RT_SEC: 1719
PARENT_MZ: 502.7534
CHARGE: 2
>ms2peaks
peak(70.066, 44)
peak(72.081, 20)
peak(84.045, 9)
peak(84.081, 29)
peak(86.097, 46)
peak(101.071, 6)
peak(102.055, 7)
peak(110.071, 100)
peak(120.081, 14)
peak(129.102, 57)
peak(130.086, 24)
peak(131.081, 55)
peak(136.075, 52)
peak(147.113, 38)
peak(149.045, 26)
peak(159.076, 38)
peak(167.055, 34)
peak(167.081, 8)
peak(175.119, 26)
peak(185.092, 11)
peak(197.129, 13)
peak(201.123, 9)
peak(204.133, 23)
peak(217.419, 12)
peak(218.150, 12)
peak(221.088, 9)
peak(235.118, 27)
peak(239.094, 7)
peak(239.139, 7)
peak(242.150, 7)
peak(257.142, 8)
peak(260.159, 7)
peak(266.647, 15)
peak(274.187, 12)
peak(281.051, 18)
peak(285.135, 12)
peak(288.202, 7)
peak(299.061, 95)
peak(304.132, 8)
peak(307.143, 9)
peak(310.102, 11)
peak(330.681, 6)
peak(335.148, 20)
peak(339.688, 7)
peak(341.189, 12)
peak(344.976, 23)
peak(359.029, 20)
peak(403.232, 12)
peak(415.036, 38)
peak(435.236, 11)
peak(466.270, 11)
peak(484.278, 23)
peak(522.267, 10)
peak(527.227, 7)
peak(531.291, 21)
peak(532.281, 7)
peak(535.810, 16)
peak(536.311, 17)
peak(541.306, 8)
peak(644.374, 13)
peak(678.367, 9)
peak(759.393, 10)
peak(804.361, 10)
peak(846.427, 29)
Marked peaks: [(175.12, "y1 +R"), (274.19, "y2 +V"), (403.23, "y3 +E"), (531.29, "y4 +Q"), (644.37, "y5 +L"), (759.39, "y6 +D"), (846.43, "y7 +S"), (159.08, "b2 +SA"), (257.14, "y4-H2O++"), (131.08, "a2"), (72.08, "V immonium"), (84.05, "E-H2O immonium"), (86.10, "L/I immonium"), (101.07, "Q immonium"), (102.06, "E immonium")]
Putative peptide: SASDLQEVR
P(correct): 99%
Calculated monoisotopic mass: 1003.4934 Da; Error: -1.2 ppm; Matched intensity: 24%; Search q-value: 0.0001; Protein's organism: Mus musculus; Order not fixed by the main ion series: S1-A2

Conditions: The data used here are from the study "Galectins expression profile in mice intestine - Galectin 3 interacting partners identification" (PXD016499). Organism(s): Mus musculus. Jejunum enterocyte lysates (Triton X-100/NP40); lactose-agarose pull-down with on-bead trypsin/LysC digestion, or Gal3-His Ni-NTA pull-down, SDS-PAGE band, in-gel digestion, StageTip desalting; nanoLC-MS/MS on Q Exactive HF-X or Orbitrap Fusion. Protein cleavage by trypsin. Fragmentation = HCD.